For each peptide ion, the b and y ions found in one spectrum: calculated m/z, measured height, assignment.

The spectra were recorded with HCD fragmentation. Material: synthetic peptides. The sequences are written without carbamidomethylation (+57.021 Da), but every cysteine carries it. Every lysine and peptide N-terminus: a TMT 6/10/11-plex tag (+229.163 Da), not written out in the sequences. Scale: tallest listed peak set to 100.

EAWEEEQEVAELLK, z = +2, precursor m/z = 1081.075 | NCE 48
359.213 100 b1
376.276 37 y1
430.250 76 b2
489.360 14 y2
602.444 6 y3
616.329 30 b3
731.486 3 y4
745.372 32 b4
802.524 3 y5
874.414 20 b5
1003.457 12 b6
1131.516 8 b7
1260.558 7 b8

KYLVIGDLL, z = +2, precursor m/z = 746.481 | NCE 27
245.186 3 y2
481.826 19 b4^2+
530.318 4 y5
538.368 30 b5^2+
566.878 7 b6^2+
587.428 3 b1
624.392 100 b7^2+
680.934 69 b8^2+
750.491 1 b2
863.576 2 b3
962.644 6 b4
1075.728 2 b5
1247.776 2 b7

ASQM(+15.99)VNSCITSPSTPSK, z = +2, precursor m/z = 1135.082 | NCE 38
301.207 24 b1
376.276 30 y1
388.239 23 b2
463.308 8 y2
516.298 45 b3
560.361 100 y3
661.408 16 y4
663.333 11 b4
748.440 5 y5
762.402 5 b5
845.493 48 y6
876.445 4 b6
877.437 1 y14^2+
932.525 16 y7
963.477 2 b7
1033.573 13 y8
1123.507 4 b8
1146.657 3 y9
1236.591 1 b9
1306.687 3 y10
1337.639 2 b10
1393.719 2 y11
1507.762 2 y12